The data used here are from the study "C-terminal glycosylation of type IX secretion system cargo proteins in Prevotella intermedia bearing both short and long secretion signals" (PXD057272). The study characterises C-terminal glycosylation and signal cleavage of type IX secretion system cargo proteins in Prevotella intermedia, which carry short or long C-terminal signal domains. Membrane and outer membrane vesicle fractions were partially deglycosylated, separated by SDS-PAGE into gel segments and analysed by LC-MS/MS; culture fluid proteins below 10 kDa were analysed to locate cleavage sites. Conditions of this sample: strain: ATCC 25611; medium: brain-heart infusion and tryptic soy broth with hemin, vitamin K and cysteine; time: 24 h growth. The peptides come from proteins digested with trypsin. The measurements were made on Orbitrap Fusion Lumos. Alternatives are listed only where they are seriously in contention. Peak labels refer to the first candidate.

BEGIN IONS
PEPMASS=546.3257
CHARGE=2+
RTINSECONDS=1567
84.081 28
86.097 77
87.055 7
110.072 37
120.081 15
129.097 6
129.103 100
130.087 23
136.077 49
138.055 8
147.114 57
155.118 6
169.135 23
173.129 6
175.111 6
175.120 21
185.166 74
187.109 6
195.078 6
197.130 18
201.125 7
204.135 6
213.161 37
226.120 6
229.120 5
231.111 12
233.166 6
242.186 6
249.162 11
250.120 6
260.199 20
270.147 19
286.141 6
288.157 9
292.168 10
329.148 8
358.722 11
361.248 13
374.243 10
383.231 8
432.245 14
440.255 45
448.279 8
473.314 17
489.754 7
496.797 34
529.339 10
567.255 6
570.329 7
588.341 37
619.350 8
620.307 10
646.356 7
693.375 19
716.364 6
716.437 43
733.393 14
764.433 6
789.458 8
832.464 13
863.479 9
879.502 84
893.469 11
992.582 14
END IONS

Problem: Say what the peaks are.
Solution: {"147.11": "y1 +K", "260.20": "y2 +I", "374.24": "y3 +N", "473.31": "y4 +V", "588.34": "y5 +D", "716.44": "y6 +K", "358.72": "y6++", "879.50": "y7 +Y", "440.26": "y7++", "992.58": "y8 +L", "496.80": "y8++", "213.16": "b2 +VL", "619.35": "b5 +YKD", "832.46": "b7 +VN", "129.10": "y1-H2O", "130.09": "y1-NH3", "242.19": "y2-H2O", "570.33": "y5-H2O", "185.17": "a2", "292.17": "int(YK)", "329.15": "int(DVN)", "84.08": "Imm-K-NH3", "86.10": "Imm-L/I", "87.06": "Imm-N", "136.08": "Imm-Y"}

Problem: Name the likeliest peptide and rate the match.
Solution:
* VLYKDVNIK - 99%

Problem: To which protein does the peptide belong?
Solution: Probable ATP-binding protein YbiT (CTM46_06335, A0A2D3LKL1), residues 15 to 23; it is shared, with other genes numbering 12.

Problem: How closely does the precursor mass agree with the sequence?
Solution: Theoretical m/z = 546.3266, thus error = -1.6 ppm.